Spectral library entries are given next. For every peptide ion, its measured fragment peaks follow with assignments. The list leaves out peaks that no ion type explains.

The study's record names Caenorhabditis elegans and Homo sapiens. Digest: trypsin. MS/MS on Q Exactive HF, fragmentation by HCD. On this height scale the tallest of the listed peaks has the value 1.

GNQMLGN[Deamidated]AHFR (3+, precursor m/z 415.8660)
peak(86.097, 1.00) Imm-L/I
peak(101.071, 0.07) Imm-Q
peak(110.072, 0.07) Imm-H
peak(172.072, 0.06) b2
peak(175.119, 0.23) y1
peak(265.646, 0.07) y4²⁺
peak(322.187, 0.06) y2
peak(351.669, 0.13) y6²⁺
peak(530.286, 0.07) y4
peak(702.333, 0.11) y6
Chance of being right: 0.98

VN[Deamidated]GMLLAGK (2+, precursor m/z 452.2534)
peak(72.082, 1.00) Imm-V
peak(84.082, 0.16) Imm-K-NH3
peak(86.097, 0.63) Imm-L/I
peak(104.053, 0.05) Imm-M
peak(129.103, 0.26) y1-H2O
peak(130.087, 0.10) y1-NH3
peak(147.113, 0.18) y1
peak(186.123, 0.05) y2-H2O
peak(187.108, 0.23) a2
peak(189.069, 0.05) int. GM
peak(204.135, 0.16) y2
peak(215.103, 0.15) b2
peak(272.125, 0.07) b3
peak(275.171, 0.25) y3
peak(302.154, 0.11) int. GML
peak(304.096, 0.14) int. N[Deamidated]GM
peak(388.256, 0.13) y4
peak(417.181, 0.10) int. N[Deamidated]GML
peak(501.341, 0.09) y5
peak(689.398, 0.14) y7
peak(804.432, 0.13) y8
Chance of being right: 0.99